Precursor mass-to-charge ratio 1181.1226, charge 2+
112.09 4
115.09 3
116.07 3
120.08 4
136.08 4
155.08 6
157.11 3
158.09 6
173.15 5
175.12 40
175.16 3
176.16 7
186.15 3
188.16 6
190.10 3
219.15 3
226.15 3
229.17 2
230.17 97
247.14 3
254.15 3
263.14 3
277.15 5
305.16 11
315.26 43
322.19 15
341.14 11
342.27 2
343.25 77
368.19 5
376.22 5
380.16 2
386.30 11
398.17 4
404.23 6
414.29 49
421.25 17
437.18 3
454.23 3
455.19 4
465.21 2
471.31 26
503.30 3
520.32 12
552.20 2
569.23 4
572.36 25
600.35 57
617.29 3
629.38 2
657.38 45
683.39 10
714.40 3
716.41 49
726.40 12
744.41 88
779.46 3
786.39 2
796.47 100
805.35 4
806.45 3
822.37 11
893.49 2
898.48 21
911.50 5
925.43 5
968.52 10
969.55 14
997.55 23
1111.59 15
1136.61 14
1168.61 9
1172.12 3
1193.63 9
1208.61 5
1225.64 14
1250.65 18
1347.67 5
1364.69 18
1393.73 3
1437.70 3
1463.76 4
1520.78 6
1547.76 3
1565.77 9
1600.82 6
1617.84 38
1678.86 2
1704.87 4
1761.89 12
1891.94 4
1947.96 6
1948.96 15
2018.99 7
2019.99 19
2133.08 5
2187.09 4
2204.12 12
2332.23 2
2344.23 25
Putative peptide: (tmt)-LAGEGSPGVNGGPAGDLYVVFR, probability 0.99
Mods: a TMT 6/10/11-plex tag on the N-terminus | Monoisotopic mass: 2360.2327 Da | Precursor mass error: -0.9 ppm | Share of listed intensity explained: 86% | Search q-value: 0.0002 | Neutral mass: 2360.231 Da
Annotated peaks: 112.09 [Imm-R-NH3]; 120.08 [Imm-F]; 136.08 [Imm-Y]; 155.08 [internal PG]; 157.11 [y1-H2O]; 158.09 [y1-NH3]; 175.12 [y1]; 219.15 [internal VF-CO]; 230.17 [intact tag]; 247.14 [internal VF]; 254.15 [internal PGV]; 263.14 [internal YV]; 277.15 [internal LY]; 305.16 [y2-NH3]; 315.26 [a1]; 322.19 [y2]; 341.14 [internal PAGD]; 343.25 [b1]; 368.19 [internal PGVN]; 376.22 [internal LYV]; 386.30 [a2]; 404.23 [y3-NH3]; 414.29 [b2]; 421.25 [y3]; 454.23 [internal PAGDL]; 471.31 [b3]; 503.30 [y4-NH3]; 520.32 [y4]; 572.36 [a4]; 600.35 [b4]; 617.29 [internal PAGDLY]; 629.38 [a5]; 657.38 [b5]; 683.39 [y5]; 716.41 [a6]; 726.40 [b6-H2O]; 744.41 [b6]; 796.47 [y6]; 893.49 [y7-H2O]; 898.48 [b8]; 911.50 [y7]; 968.52 [y8]; 969.55 [a9]; 997.55 [b9]; 1111.59 [b10]; 1136.61 [y10]; 1168.61 [b11]; 1172.12 [prec-H2O++]; 1193.63 [y11]; 1208.61 [b12-NH3]; 1225.64 [b12]; 1250.65 [y12]; 1347.67 [y13-NH3]; 1364.69 [y13]; 1393.73 [b14]; 1463.76 [y14]; 1520.78 [y15]; 1547.76 [b16-H2O]; 1565.77 [b16]; 1600.82 [y16-NH3]; 1617.84 [y16]; 1678.86 [b17]; 1704.87 [y17]; 1761.89 [y18]; 1947.96 [y20]; 2018.99 [y21]

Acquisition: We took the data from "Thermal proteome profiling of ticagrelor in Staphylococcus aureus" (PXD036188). Sample organism: Staphylococcus aureus. The sample: tmt mix: ticagrelor doses and temperatures (2D thermal proteome profiling). enzyme=trypsin. Spectrometer: Q Exactive.